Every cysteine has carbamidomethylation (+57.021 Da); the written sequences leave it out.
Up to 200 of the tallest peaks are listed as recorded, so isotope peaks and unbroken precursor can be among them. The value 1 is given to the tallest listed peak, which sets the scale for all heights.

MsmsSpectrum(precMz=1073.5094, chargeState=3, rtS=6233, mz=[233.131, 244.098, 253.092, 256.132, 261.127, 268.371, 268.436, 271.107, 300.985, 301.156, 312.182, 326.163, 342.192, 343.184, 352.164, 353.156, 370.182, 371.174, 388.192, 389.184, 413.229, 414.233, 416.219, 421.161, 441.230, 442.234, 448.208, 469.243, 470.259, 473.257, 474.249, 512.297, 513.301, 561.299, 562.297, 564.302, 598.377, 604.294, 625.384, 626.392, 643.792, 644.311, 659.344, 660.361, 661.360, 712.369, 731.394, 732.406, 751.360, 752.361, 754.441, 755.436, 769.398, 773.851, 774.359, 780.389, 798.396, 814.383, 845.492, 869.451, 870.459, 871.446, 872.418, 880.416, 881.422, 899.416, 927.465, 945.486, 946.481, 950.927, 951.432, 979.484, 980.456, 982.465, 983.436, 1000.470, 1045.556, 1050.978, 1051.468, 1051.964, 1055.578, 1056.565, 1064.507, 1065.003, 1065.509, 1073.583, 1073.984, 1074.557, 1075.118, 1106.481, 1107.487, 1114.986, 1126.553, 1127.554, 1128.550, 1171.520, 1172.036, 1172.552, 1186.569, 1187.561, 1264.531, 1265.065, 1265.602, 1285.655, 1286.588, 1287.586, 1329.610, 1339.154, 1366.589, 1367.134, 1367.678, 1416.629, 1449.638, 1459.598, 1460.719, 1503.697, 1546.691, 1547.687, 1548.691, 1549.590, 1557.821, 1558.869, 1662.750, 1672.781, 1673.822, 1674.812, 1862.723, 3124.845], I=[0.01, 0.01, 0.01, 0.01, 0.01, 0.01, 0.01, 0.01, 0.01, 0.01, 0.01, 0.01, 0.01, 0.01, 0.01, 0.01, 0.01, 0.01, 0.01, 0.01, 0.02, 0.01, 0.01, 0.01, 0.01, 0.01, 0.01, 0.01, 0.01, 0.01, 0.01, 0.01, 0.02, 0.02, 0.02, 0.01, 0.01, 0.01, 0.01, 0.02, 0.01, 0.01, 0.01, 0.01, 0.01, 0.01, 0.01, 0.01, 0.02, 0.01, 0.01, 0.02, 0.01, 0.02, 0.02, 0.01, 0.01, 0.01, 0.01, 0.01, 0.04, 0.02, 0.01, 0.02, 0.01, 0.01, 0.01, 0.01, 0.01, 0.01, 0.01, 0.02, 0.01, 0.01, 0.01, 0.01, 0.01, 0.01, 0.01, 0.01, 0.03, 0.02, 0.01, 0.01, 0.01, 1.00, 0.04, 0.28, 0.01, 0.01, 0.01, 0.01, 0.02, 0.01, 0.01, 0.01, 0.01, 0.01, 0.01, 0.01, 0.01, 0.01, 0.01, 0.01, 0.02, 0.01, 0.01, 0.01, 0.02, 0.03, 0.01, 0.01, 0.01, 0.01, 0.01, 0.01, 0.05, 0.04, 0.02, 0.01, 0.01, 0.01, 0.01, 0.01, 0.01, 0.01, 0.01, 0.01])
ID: VNSSVGFSVLQHTSNDPYCFVEFYEHR
Reliability: 0.90
Chemical formula: C144H204N38O45S | Precursor error: +15.5 ppm | Bond coverage: 15 of 26 | Neutral mass: 3217.506 Da | Stretches of unproven order: V1-S3, V5-V9, H12-D16, H26-R27
Annotated peaks: 301.156 [b3], 312.182 [y2], 370.182 [b4-H2O], 388.192 [b4], 421.161 [int(PYC)], 441.230 [y3], 442.234 [y3 13C], 469.243 [b5-H2O], 604.294 [y4], 643.792 [y9++], 751.360 [y5], 752.361 [y5 13C], 773.851 [y11++], 774.359 [y11++ 13C], 880.416 [y6], 881.422 [y6 13C], 979.484 [y7], 1050.978 [y16++], 1106.481 [y17-NH3++], 1114.986 [y17++], 1126.553 [y8], 1127.554 [y8 13C], 1128.550 [y8 13C2], 1171.520 [y18++], 1286.588 [y9], 1287.586 [y9 13C], 1329.610 [y21-NH3++], 1449.638 [y10], 1546.691 [y11], 1547.687 [y11 13C], 1548.691 [y11 13C2], 1672.781 [b16]

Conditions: Derived from Homo sapiens. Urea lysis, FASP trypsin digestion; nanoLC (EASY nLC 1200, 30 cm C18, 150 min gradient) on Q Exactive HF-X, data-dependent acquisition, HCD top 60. Sample details: strain: HK-2; material: cells. Proteolysis was carried out with trypsin. Fragmentation technique: HCD.